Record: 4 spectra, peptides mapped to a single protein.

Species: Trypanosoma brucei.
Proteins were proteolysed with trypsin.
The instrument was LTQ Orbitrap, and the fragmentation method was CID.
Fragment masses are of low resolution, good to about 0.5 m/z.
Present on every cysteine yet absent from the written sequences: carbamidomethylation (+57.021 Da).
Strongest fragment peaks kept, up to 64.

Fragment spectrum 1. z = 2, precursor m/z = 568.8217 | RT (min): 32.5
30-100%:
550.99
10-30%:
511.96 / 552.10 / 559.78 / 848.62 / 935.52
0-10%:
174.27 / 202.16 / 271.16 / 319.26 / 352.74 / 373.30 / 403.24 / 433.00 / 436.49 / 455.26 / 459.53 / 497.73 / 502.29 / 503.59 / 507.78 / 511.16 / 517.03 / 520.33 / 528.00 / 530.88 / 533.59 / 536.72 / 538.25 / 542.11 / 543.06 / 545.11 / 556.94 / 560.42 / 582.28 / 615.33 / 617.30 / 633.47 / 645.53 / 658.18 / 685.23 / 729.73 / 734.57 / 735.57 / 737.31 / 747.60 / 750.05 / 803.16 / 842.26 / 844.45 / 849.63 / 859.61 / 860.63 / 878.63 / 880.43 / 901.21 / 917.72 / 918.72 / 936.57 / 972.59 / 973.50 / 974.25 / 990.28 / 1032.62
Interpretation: NSSNTIFLLK (confidence 99%)
Marked peaks:
202.16,b2
271.16,b3-18
373.30,y3
403.24,b4
511.96,y9^2
520.33,y4
559.78,precursor-18^2
617.30,b6
633.47,y5
734.57,y6
735.57,y6 isotope
848.62,y7
849.63,y7 isotope
935.52,y8
936.57,y8 isotope
972.59,b9-18

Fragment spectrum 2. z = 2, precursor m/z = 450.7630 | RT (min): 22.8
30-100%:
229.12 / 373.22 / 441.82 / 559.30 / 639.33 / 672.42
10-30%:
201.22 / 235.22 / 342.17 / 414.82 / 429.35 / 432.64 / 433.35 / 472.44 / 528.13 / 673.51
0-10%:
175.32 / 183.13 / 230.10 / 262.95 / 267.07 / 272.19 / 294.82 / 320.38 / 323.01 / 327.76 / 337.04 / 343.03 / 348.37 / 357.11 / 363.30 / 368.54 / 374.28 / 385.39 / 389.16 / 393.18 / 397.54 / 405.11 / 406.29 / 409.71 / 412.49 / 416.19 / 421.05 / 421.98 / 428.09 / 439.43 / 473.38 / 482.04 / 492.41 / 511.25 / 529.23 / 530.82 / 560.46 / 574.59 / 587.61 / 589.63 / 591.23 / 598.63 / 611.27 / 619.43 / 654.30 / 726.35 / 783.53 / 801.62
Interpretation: VELSVTPR (confidence 99%)
Marked peaks:
201.22,a2
229.12,b2
272.19,y2
342.17,b3
373.22,y3
374.28,y3 isotope
429.35,b4
441.82,precursor-18^2
472.44,y4
473.38,y4 isotope
559.30,y5
560.46,y5 isotope
611.27,b6-18
672.42,y6
673.51,y6 isotope
726.35,b7
783.53,y7-18

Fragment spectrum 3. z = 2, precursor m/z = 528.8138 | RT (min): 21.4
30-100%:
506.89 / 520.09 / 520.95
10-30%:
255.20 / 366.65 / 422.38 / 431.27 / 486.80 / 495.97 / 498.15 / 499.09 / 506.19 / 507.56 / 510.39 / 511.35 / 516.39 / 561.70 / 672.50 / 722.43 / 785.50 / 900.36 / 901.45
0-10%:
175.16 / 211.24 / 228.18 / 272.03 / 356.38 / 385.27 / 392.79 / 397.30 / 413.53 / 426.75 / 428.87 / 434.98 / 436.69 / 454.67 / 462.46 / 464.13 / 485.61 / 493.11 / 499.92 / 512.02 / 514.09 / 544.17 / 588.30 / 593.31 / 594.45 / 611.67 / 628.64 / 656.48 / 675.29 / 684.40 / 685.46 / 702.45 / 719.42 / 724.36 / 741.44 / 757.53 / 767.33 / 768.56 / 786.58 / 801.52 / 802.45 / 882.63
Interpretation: RVELSVTPR (confidence 99%)
Marked peaks:
175.16,y1
228.18,a2
255.20,y2-17
272.03,y2
385.27,b3
498.15,b4
520.09,precursor-18^2
672.50,y6
684.40,b6
767.33,b7-18
785.50,b7
786.58,b7 isotope
801.52,y7
882.63,b8
900.36,y8

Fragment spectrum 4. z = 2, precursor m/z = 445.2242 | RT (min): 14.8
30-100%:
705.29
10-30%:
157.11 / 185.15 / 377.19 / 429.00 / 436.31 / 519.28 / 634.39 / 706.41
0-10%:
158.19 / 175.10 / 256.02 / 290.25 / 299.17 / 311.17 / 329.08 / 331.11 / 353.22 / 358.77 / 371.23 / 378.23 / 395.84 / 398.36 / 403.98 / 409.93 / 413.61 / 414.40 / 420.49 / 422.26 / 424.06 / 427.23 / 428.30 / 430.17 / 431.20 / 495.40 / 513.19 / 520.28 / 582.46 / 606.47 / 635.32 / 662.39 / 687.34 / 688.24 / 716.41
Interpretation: AIADAASDR (confidence 99%)
Marked peaks:
157.11,a2 or y1-18
175.10,y1
185.15,b2
371.23,b4
377.19,y3
378.23,y3 isotope
436.31,precursor-18^2
513.19,b6
519.28,y5
520.28,y5 isotope
634.39,y6
635.32,y6 isotope
705.29,y7
706.41,y7 isotope

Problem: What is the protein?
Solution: Heat shock protein, putative (Tb10.389.0880, Q388X2).

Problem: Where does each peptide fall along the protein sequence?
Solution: NSSNTIFLLK (59-68), RVELSVTPR (558-566), VELSVTPR (559-566), AIADAASDR (665-673).

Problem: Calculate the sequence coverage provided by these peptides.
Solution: Together they cover 28 out of 811 residues (3%).